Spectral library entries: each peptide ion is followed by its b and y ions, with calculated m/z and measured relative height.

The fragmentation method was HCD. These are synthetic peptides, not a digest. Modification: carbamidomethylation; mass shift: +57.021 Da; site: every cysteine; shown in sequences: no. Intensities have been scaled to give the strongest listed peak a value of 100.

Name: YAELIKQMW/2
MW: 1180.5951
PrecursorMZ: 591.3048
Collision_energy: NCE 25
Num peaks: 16
205.097 100 y1
235.108 55 b2
336.138 13 y2
364.150 42 b3
423.740 3 b7 2+
464.196 6 y3
477.234 23 b4
590.318 11 b5
592.291 40 y4
705.375 44 y5
718.413 23 b6
818.459 29 y6
846.472 21 b7
947.502 54 y7
977.512 62 b8
1018.539 18 y8

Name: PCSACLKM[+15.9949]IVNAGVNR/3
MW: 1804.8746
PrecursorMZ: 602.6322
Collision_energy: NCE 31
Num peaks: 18
175.119 14 y1
258.091 39 b2
445.252 30 y4
482.706 16 b8 2+
516.289 30 y5
539.248 15 b9 2+
559.311 6 y10 2+
576.190 12 b5
630.332 100 y6
689.275 22 b6
695.868 7 y12 2+
729.400 61 y7
731.387 13 y13 2+
774.903 48 y14 2+
817.370 32 b7
842.484 40 y8
854.918 42 y15 2+
989.520 17 y9

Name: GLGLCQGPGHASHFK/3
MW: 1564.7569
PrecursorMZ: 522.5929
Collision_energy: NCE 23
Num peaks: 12
171.113 11 b2
228.134 7 b3
294.181 1 y2
341.218 3 b4
440.725 2 y8 2+
469.236 6 y9 2+
524.753 5 b11 2+
533.265 4 y10 2+
613.280 40 y11 2+
669.822 8 y12 2+
698.333 100 y13 2+
937.464 2 y9

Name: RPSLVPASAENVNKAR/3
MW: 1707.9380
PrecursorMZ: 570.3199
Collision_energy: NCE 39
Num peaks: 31
175.119 16 y1
244.651 2 y4 2+
246.156 8 y2
254.161 2 b2
277.176 3 b5 2+
294.185 2 y5 2+
325.703 6 b6 2+
341.193 5 b3
351.206 3 y6 2+
361.221 2 b7 2+
374.251 9 y3
404.737 2 b8 2+
415.728 2 y7 2+
451.246 2 y8 2+
454.277 41 b4
488.294 33 y4
494.762 2 y9 2+
553.346 100 b5
578.807 2 y11 2+
587.362 18 y5
701.405 31 y6
721.436 17 b7
808.468 13 b8
830.448 20 y7
879.505 8 b9
901.485 11 y8
988.517 16 y9
1008.547 6 b10
1059.554 8 y10
1122.590 4 b11
1156.607 7 y11

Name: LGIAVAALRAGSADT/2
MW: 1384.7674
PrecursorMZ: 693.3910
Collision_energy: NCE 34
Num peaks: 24
120.066 8 y1
171.113 37 b2
235.092 12 y2
284.197 80 b3
355.234 51 b4
454.302 6 b5
497.314 3 b11 2+
521.220 2 y6
525.340 3 b6
596.377 3 b7
677.321 16 y7
790.405 21 y8
861.442 42 y9
865.562 7 b9
932.480 100 y10
936.599 2 b10
993.620 3 b11
1031.548 48 y11
1080.652 2 b12
1102.585 42 y12
1151.690 2 b13
1215.669 2 y13
1266.716 1 b14
1272.691 6 y14

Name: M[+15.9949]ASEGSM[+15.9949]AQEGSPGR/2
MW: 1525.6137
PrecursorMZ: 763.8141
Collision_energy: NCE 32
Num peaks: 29
175.119 9 y1
219.080 89 b2
232.140 6 y2
306.112 21 b3
329.193 100 y3
416.225 19 y4
435.154 7 b4
473.247 57 y5
492.176 5 b5
518.230 2 y10 2+
546.741 2 y11 2+
579.208 3 b6
602.289 46 y6
654.778 6 y13 2+
690.296 1 y14 2+
726.243 3 b7
730.348 35 y7
797.280 2 b8
801.385 45 y8
925.339 4 b9
948.420 16 y9
1035.452 18 y10
1054.382 4 b10
1092.474 55 y11
1111.403 2 b11
1198.435 4 b12
1221.516 30 y12
1308.548 35 y13
1379.586 5 y14

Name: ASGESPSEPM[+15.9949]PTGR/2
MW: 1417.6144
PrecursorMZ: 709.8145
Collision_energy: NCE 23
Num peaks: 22
159.076 2 b2
175.119 1 y1
232.140 6 y2
345.140 17 b4
430.241 24 y4
432.173 34 b5
494.232 38 y9 2+
529.225 3 b6
537.748 38 y10 2+
577.276 1 y5
602.269 3 y11 2+
616.257 4 b7
630.780 21 y12 2+
674.329 74 y6
745.300 32 b8
803.372 8 y7
890.404 8 y8
987.456 100 y9
989.388 14 b10
1074.488 35 y10
1187.489 3 b12
1260.552 3 y12

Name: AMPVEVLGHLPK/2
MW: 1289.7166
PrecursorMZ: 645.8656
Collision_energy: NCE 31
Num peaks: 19
147.113 2 y1
203.085 5 b2
244.166 17 y2
300.138 2 b3
357.250 4 y3
446.766 2 y8 2+
494.309 2 y4
496.300 3 y9 2+
544.827 100 y10 2+
551.330 13 y5
610.347 4 y11 2+
627.317 1 b6
664.414 12 y6
763.482 10 y7
892.525 28 y8
934.482 1 b9
991.594 9 y9
1047.566 2 b10
1088.646 21 y10

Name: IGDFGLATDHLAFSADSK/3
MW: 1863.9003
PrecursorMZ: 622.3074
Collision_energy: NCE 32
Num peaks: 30
147.113 21 y1
171.113 51 b2
234.145 100 y2
286.140 66 b3
349.172 20 y3
420.209 15 y4
433.208 9 b4
488.248 13 y9 2+
490.230 17 b5
507.241 32 y5
545.762 5 y10 2+
596.286 18 y11 2+
606.306 3 b12 2+
631.804 57 y12 2+
654.309 34 y6
679.841 4 b13 2+
688.346 26 y13 2+
716.857 79 y14 2+
725.346 56 y7
790.391 57 y15 2+
838.430 25 y8
847.905 40 y16 2+
876.415 88 y17 2+
975.489 25 y9
1027.484 16 b10
1090.516 18 y10
1191.564 34 y11
1262.601 36 y12
1375.685 3 y13
1432.707 6 y14

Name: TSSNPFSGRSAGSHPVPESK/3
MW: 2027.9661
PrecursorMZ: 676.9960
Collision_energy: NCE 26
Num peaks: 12
189.087 27 b2
234.145 45 y2
390.162 9 b4
460.240 27 y4
656.361 36 y6
687.313 27 b14 2+
771.887 18 y15 2+
785.374 18 b16 2+
820.413 100 y16 2+
877.434 18 y17 2+
898.422 73 b18 2+
920.950 55 y18 2+

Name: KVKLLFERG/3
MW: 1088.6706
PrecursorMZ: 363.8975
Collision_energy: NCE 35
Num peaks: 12
228.171 14 b2
232.140 17 y2
254.629 4 y4 2+
356.266 3 b3
361.183 47 y3
431.761 8 y7 2+
469.350 3 b4
481.295 1 y8 2+
508.251 100 y4
621.336 29 y5
734.420 27 y6
862.515 2 y7

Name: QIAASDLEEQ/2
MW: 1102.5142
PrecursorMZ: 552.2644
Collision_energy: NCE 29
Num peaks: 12
147.076 100 y1
242.150 9 b2
276.119 16 y2
313.187 8 b3
384.224 7 b4
405.162 2 y3
471.256 2 b5
586.283 21 b6
633.273 1 y5
699.367 15 b7
828.410 9 b8
957.452 5 b9